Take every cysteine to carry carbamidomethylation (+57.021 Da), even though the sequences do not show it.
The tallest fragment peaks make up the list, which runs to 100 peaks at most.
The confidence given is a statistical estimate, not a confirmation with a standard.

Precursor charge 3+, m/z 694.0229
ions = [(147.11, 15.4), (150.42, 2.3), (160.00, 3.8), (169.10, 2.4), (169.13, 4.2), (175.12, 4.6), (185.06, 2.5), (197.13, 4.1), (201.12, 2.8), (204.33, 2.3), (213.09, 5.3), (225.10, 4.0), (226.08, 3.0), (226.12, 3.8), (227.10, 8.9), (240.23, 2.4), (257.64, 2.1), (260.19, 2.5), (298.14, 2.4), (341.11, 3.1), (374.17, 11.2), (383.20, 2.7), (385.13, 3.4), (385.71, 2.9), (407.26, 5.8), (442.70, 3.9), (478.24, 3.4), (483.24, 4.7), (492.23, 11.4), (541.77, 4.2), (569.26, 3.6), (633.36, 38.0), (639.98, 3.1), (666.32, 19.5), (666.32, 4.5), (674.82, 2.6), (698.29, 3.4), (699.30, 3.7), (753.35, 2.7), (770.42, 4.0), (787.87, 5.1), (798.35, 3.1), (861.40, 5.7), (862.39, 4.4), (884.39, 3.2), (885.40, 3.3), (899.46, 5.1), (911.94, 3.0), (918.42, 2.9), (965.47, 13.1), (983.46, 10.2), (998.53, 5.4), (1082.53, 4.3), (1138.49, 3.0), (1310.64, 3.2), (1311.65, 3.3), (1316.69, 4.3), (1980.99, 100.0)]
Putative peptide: VPEARPN[Deamidated]SMVVEHPEFLK
Confidence in the match: probable, 90%
Monoisotopic mass: 2079.0459 Da
Bond coverage: 11 of 17
Protein match: Gelsolin (GSN, P06396)
Position in protein: 44-61
Neutral mass: 2079.047 Da
Stretches of unproven order: E3-N7, S8-M9, P14-E15
Marked peaks: y1 (147.11); a2 (169.13); b2 (197.13); int PN[Deamidated] (213.09); int PE (227.10); y2 (260.19); int PEA (298.14); int PEF (374.17); b7++ (383.20); y6++ (385.71); y3 (407.26); b9++ (492.23); b10++ (541.77); y5 (633.36); int PEARPN[Deamidated] (666.32); y6 (770.42); y7 (899.46); b9 (983.46); y8 (998.53); b10 (1082.53); b12 (1310.64); b12 isotope (1311.65); y17 (1980.99)

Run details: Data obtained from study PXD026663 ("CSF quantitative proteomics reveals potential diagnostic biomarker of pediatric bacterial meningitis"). The biological source of the sample is Homo sapiens. Experimental condition: material: cerebrospinal fluid. Digestion was done with trypsin. Instrument used: Q Exactive. Where isotope peaks gave a fragment's charge, it was converted to its singly charged m/z.